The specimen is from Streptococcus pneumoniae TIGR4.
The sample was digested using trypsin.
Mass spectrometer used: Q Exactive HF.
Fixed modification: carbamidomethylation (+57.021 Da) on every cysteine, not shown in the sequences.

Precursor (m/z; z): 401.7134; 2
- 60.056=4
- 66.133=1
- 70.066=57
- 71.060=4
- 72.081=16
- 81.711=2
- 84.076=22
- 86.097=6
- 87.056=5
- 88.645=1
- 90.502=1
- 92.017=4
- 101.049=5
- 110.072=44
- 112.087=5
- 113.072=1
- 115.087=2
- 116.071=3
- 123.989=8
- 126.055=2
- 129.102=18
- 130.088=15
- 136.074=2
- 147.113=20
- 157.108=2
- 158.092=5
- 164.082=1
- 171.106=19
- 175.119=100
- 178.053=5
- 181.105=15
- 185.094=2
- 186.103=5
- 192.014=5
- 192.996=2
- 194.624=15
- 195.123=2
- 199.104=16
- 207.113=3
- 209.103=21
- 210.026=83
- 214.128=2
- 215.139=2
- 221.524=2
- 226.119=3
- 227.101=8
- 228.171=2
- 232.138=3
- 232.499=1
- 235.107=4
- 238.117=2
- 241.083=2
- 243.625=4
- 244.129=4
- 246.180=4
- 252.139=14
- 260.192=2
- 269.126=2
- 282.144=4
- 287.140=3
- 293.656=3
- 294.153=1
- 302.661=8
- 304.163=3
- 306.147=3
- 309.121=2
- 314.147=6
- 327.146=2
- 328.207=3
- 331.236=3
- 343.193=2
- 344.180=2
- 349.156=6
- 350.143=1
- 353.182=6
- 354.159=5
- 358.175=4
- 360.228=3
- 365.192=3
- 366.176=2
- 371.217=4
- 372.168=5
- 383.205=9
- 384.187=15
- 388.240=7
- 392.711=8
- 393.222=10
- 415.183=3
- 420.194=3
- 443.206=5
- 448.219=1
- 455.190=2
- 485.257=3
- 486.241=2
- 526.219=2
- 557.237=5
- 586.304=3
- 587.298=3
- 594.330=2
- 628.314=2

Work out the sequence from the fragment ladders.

The precursor ion at m/z 401.7134 carries charge 2+, so its neutral mass is 801.412 Da.

y ladder, starting at 19.018 for water plus a proton, read from the C-terminus:
y1 147.113: +128.095 = K
y2 246.180: +99.067 = V
y3 360.228: +114.048 = N
y5 594.330: +234.102 = possibly A + Y, or F + S, or H + P (order not shown)
Between the last y ion and the whole peptide (MH+): 208.09 = possibly A + H (order not shown)

For the b series, read from the N-terminus and start from a proton (1.007):
b2 209.103: +208.096 = possibly A + H (order not shown)
b3 372.168: +163.065 = Y
b4 443.206: +71.038 = A
b5 557.237: +114.031 = N
Last b ion to MH+ minus water: 227.17 = possibly K + V (order not shown)

Result: <gap 208.096>YANVK, incomplete where a mass is shown.

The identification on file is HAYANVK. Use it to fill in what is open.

208.096 Da is HA, whose residues add up to 208.096.
The peptide's calculated mass is 801.413 Da.

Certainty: highly likely
Interpreted peaks:
imm(V)	72.081
imm(N)	87.056
imm(H)	110.072
y1-H2O	129.102
y1-NH3	130.088
imm(Y)	136.074
y1	147.113
a2	181.105
b2	209.103
y2-H2O	228.171
y2	246.180
internal AYA	306.147
y3-NH3	343.193
b3-H2O	354.159
y3	360.228
b3	372.168
p-H2O^2	392.711
b4	443.206
internal YANV	448.219
b5	557.237
y5	594.330